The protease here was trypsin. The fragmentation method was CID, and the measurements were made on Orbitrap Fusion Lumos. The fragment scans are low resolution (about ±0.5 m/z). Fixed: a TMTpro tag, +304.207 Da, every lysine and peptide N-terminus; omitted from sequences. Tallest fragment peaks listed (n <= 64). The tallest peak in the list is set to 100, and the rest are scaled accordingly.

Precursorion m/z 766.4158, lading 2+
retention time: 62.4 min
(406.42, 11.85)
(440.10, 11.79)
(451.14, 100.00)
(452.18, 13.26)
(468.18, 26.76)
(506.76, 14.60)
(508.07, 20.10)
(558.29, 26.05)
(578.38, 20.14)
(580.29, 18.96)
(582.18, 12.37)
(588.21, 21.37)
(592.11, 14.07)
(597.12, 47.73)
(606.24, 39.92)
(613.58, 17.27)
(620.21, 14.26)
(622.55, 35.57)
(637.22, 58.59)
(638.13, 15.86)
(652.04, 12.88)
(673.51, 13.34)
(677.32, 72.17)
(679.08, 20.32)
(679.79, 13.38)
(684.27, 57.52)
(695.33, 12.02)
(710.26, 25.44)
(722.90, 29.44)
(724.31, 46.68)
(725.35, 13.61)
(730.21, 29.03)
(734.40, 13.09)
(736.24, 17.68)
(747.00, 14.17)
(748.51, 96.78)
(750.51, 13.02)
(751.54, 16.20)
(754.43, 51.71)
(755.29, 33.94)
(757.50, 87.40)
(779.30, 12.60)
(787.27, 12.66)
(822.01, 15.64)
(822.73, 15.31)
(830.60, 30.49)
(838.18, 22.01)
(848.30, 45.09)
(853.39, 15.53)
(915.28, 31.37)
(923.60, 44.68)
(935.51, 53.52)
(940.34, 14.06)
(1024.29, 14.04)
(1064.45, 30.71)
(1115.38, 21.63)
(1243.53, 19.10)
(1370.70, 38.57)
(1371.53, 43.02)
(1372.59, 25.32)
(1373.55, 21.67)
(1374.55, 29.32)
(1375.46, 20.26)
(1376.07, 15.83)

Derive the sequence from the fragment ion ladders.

The precursor's neutral mass is 1530.817 Da, given m/z 766.4158 and charge 2+.

In the y series, reading runs from the C-terminus and begins at water plus a proton (19.018):
y1 451.14: +432.12 = K(+304.21)
y2 508.07: +56.93 = G
y3 622.55: +114.48 = N
y4 751.54: +128.99 = E
y5 848.30: +96.76 = P
y6 935.51: +87.21 = S
y7 1064.45: +128.94 = E
Taking the last y ion from MH+ leaves 467.37 = Y with the terminal +304.21

We read the b series from the N-terminus, starting from a proton (1.007):
b1 468.18: +467.17 = Y with the terminal +304.21
b2 597.12: +128.94 = E
b3 684.27: +87.15 = S
b 1024.29: +340.02 = an unresolved gap
Subtract the last b ion from the whole peptide (MH+, less water): 489.52 = a mass that would fit G + K(+304.21)

With a calculated mass of 1530.818 Da, YESPENGK is the matched peptide.

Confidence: very high
Peak labels: 440.10 -> a1 | 451.14 -> y1 | 452.18 -> y1 isotope | 468.18 -> b1 | 508.07 -> y2 | 597.12 -> b2 | 622.55 -> y3 | 684.27 -> b3 | 734.40 -> y4-NH3 | 751.54 -> y4 | 757.50 -> parent-H2O 2+ | 848.30 -> y5 | 935.51 -> y6 | 1024.29 -> b6 | 1064.45 -> y7